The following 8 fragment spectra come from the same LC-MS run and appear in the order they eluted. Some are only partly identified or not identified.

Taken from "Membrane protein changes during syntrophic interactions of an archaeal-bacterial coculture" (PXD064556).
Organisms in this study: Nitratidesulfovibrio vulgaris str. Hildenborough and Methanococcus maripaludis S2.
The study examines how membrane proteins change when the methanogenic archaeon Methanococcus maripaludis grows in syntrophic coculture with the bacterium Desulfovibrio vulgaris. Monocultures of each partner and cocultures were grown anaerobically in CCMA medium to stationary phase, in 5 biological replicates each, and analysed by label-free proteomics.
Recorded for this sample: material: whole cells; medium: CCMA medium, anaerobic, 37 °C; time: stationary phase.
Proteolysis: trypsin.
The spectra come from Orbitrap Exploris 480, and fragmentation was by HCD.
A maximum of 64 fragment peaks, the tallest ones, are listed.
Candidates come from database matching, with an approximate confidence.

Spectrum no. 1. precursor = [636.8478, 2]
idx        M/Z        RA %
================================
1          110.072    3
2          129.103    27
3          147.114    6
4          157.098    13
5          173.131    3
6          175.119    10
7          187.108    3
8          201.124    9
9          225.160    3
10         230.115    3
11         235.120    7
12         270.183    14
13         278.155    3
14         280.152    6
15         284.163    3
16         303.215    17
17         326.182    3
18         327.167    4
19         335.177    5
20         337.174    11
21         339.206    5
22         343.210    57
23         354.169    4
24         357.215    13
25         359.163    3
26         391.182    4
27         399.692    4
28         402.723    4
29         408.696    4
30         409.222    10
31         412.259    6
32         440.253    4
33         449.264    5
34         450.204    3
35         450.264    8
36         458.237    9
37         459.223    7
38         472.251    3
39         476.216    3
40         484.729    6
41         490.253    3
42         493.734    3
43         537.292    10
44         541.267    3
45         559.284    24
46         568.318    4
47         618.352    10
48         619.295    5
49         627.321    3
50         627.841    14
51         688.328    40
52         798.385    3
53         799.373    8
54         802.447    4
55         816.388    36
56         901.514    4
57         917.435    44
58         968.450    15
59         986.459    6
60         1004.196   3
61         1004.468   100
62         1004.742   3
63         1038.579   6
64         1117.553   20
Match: HPHVALDSLQR
Probability correct: 90%
Labelled peaks:
- 110.072: immonium H
- 175.119: y1+
- 235.120: b2+
- 354.169: b3-H2O+
- 568.318: y10++
- 627.841: prec-H2O++
- 802.447: y7+
- 901.514: y8+
- 1038.579: y9+
Probable co-eluting peptide: GVISTQETDPAR (2+), giving b2+ 157.098, b3+ 270.183, y3+ 343.210, b4+ 357.215, y4+ 458.237, y5+ 559.284, y6+ 688.328, y7+ 816.388, y8+ 917.435, y9+ 1004.468, y10+ 1117.553

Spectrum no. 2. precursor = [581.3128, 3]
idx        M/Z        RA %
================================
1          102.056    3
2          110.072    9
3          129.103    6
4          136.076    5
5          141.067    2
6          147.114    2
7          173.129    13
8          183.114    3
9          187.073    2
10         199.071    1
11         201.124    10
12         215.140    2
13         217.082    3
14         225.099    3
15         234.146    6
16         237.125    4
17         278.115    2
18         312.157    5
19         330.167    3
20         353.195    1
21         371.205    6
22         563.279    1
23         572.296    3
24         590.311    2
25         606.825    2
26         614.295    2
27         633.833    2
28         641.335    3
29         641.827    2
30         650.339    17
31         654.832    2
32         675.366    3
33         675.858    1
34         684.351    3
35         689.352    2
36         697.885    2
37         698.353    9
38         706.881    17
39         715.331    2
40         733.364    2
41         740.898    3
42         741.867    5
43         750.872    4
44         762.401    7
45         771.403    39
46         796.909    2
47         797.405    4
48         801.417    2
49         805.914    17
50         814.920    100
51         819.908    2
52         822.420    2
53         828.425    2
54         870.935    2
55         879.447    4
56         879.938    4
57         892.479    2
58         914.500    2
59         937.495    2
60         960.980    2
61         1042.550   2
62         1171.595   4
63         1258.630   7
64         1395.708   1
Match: ISEISLRDLTNEHSK
Probability correct: 99%
Labelled peaks:
- 102.056: immonium E
- 110.072: immonium H
- 129.103: y1-H2O+
- 147.114: y1+
- 173.129: a2+
- 183.114: b2-H2O+
- 199.071: internal-SE-H2O
- 201.124: b2+
- 215.140: internal-LT
- 217.082: internal-SE
- 225.099: internal-HS
- 234.146: y2+
- 312.157: b3-H2O+
- 330.167: b3+
- 353.195: y3-H2O+
- 371.205: y3+
- 606.825: y10++
- 614.295: y5+
- 641.335: y11-H2O++
- 641.827: y11-NH3++
- 650.339: y11++
- 706.881: y12++
- 762.401: y13-H2O++
- 771.403: y13++
- 805.914: y14-H2O++
- 814.920: y14++
- 828.425: y7+
- 914.500: b8+

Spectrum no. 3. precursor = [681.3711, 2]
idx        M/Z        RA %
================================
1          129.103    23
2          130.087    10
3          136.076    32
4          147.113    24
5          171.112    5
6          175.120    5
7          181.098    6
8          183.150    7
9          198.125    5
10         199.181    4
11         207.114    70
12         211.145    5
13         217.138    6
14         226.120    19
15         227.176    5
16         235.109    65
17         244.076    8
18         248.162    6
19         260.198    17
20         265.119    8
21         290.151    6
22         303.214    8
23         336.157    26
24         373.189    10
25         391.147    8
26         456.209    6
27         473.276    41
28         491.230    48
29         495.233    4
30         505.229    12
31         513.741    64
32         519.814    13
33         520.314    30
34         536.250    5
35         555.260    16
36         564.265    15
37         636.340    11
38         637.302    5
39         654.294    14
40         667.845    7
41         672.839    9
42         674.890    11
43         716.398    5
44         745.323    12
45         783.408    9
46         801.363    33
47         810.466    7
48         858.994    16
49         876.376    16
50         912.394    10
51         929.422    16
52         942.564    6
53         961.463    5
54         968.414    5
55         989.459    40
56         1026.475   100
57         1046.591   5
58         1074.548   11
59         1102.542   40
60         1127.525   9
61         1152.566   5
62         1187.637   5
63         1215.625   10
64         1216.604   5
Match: MVGRADDMLIIK
Probability correct: 90%
Labelled peaks:
- 129.103: y1-H2O+
- 130.087: y1-NH3+
- 147.113: y1+
- 260.198: y2+
- 495.233: b9++
- 876.376: b8+
- 961.463: a9+
- 989.459: b9+
- 1074.548: a10+
- 1102.542: b10+
- 1187.637: a11+
- 1215.625: b11+

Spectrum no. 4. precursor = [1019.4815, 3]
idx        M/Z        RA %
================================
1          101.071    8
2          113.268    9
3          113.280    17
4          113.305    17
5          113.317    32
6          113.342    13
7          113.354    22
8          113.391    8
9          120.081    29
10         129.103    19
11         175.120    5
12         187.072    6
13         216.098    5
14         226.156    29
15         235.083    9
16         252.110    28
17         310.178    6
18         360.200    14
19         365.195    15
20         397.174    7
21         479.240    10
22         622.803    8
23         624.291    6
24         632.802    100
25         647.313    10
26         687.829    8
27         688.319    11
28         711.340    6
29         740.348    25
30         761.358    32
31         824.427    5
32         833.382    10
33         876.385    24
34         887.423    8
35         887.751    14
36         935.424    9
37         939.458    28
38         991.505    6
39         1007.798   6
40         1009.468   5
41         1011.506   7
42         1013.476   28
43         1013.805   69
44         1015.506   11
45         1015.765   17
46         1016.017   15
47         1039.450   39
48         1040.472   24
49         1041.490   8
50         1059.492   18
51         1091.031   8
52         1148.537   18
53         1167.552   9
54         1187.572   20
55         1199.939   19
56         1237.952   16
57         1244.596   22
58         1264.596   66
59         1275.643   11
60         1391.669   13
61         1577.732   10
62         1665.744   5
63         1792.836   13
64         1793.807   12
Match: (-17.03)-QGVEASRLDTFGFGESQPKYDNGTEQGR
Probability correct: 99%
Labelled peaks:
- 101.071: immonium Q
- 120.081: immonium F
- 175.120: y1+
- 187.072: internal-GE
- 216.098: internal-SQ
- 226.156: internal-PK
- 360.200: y3+
- 397.174: b4+
- 622.803: b12++
- 624.291: y11-NH3++
- 632.802: y11++
- 647.313: y6+
- 687.829: b13-NH3++
- 688.319: y12-NH3++
- 711.340: b7+
- 740.348: y13++
- 761.358: y7+
- 824.427: b8+
- 833.382: y15++
- 876.385: y8+
- 935.424: y17++
- 939.458: b9+
- 1013.476: prec-H2O+++
- 1013.805: prec-NH3+++
- 1039.450: y9+
- 1059.492: y19++
- 1091.031: b20++
- 1148.537: b21++
- 1167.552: y10+
- 1187.572: b11+
- 1244.596: b12+
- 1264.596: y11+
- 1391.669: b13+
- 1577.732: b15+
- 1665.744: y15+
- 1792.836: b17+

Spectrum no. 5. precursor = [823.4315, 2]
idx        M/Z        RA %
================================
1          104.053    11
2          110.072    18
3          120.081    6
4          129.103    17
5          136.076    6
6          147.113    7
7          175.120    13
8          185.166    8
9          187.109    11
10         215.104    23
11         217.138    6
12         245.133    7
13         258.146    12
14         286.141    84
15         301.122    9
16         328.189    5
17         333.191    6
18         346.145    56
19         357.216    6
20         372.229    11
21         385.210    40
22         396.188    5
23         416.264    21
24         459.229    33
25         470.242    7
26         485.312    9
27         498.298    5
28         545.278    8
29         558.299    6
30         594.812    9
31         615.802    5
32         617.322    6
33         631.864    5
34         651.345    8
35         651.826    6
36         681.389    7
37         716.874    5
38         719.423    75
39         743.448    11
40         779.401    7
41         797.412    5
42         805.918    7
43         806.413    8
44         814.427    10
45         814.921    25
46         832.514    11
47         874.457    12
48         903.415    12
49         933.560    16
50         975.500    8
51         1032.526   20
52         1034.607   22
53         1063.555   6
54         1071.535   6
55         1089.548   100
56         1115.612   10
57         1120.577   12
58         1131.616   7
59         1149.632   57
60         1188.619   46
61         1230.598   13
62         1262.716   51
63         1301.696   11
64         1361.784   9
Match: HFREFADVLDAVAR
Probability correct: 60%
Alternative assignments: none of these (prob. 40%)
Labelled peaks:
- 110.072: immonium H
- 120.081: immonium F
- 175.120: y1+
- 372.229: y7++
- 416.264: y4+
- 615.802: b10++
- 743.448: y7+
- 814.427: prec-H2O++
- 814.921: prec-NH3++
- 903.415: b7+
- 1230.598: b10+
Probable co-eluting peptide: DGLVIDTTIPHLGPAK (2+), giving y1+ 147.113, b3+ 286.141, b4+ 385.210, y5+ 485.312, b5+ 498.298, y7+ 719.423, y8+ 832.514, y9+ 933.560, y10+ 1034.607, y11+ 1149.632, y12+ 1262.716, y13+ 1361.784

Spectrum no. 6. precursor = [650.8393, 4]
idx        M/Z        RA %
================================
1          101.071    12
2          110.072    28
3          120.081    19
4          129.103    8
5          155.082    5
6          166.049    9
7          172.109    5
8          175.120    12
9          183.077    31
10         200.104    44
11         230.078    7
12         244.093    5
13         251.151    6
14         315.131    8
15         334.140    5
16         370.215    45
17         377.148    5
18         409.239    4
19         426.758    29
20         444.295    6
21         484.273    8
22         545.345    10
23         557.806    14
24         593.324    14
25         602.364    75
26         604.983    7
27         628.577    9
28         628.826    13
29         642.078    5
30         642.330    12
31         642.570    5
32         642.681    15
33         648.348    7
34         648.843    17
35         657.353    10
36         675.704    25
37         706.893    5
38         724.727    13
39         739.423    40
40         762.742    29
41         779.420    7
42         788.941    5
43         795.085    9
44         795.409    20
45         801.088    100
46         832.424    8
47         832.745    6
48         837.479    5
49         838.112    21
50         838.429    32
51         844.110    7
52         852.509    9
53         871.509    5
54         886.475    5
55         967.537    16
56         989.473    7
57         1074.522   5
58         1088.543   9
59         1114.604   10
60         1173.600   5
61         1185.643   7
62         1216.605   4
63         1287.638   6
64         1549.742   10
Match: AQDNFVLRDEVQAFDLHGTAVVR
Probability correct: 99%
Labelled peaks:
- 101.071: immonium Q
- 110.072: immonium H
- 120.081: immonium F
- 172.109: a2+
- 175.120: y1+
- 183.077: b2-NH3+
- 200.104: b2+
- 230.078: internal-DN
- 244.093: internal-QD
- 251.151: internal-LH
- 315.131: b3+
- 334.140: internal-AFD
- 370.215: y7++
- 377.148: internal-DNF
- 426.758: y8++
- 444.295: y4+
- 484.273: y9++
- 545.345: y5+
- 557.806: y10++
- 593.324: y11++
- 602.364: y6+
- 604.983: y16+++
- 642.681: y17+++
- 648.348: y12-H2O++
- 648.843: y12-NH3++
- 657.353: y12++
- 675.704: y18+++
- 706.893: y13++
- 724.727: y19+++
- 739.423: y7+
- 762.742: y20+++
- 801.088: y21+++
- 852.509: y8+
- 967.537: y9+
- 1114.604: y10+
- 1185.643: y11+
- 1287.638: b11+

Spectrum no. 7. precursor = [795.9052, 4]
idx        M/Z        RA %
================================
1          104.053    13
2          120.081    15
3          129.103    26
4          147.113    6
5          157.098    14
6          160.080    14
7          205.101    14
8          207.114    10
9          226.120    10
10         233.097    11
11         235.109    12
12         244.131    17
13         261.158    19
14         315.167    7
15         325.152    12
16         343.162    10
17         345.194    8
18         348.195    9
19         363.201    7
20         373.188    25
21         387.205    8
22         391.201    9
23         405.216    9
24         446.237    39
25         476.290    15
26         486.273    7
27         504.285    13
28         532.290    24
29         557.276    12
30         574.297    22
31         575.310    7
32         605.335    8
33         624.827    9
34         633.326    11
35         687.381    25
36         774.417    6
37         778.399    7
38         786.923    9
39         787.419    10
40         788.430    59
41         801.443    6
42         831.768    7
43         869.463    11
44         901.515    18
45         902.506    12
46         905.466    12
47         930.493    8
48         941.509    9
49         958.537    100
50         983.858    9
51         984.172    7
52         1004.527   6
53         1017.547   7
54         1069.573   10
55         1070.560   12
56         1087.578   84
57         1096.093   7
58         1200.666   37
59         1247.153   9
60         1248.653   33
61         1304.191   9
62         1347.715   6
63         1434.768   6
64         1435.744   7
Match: MTGADVIDSTSDDEKIVFVVKEGDIGAAIGK
Probability correct: 60%
Alternative assignments: none of these (prob. 40%)
Labelled peaks:
- 104.053: immonium M
- 120.081: immonium F
- 129.103: y1-H2O+
- 147.113: y1+
- 205.101: a2+
- 233.097: b2+
- 801.443: y9+
- 831.768: y24+++
- 869.463: y25+++
- 930.493: y10+
- 1247.153: y24++
Probable co-eluting peptide: GVSFLEGLTLQGQNK (2+), giving b2+ 157.098, b3+ 244.131, y2+ 261.158, b4+ 391.201, y4+ 446.237, b5+ 504.285, y5+ 574.297, b6+ 633.326, y6+ 687.381, y7+ 788.430, y8+ 901.515, y9+ 958.537, y10+ 1087.578, y11+ 1200.666, y13+ 1434.768

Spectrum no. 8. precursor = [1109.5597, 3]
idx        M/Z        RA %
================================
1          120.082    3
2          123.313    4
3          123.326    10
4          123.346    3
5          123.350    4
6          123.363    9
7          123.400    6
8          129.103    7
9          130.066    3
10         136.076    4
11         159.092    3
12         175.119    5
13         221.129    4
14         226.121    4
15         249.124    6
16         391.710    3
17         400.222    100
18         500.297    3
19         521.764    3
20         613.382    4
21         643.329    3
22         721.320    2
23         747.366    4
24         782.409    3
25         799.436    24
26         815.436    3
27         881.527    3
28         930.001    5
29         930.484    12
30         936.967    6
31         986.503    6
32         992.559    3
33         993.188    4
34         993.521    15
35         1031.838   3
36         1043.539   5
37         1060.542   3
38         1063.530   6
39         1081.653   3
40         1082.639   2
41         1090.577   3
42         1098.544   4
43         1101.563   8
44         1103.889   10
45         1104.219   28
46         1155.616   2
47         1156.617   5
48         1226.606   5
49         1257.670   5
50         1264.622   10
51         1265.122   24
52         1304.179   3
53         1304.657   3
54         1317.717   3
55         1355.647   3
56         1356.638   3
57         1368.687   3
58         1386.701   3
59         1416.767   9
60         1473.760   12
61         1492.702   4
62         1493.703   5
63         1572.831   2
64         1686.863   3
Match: AYDNKEFQIIMDRLALAYEQDPGRWQR
Probability correct: 60%
Alternative assignments: none of these (prob. 40%)
Labelled peaks:
- 120.082: immonium F
- 136.076: immonium Y
- 159.092: immonium W
- 175.119: y1+
- 391.710: y6-NH3++
- 400.222: y6++
- 521.764: y8++
- 721.320: b6+
- 782.409: y6-NH3+
- 799.436: y6+
- 930.001: y15++
- 1103.889: prec-NH3+++
- 1104.219: prec-NH3+++ 13C
- 1264.622: b21++
- 1265.122: b21++ 13C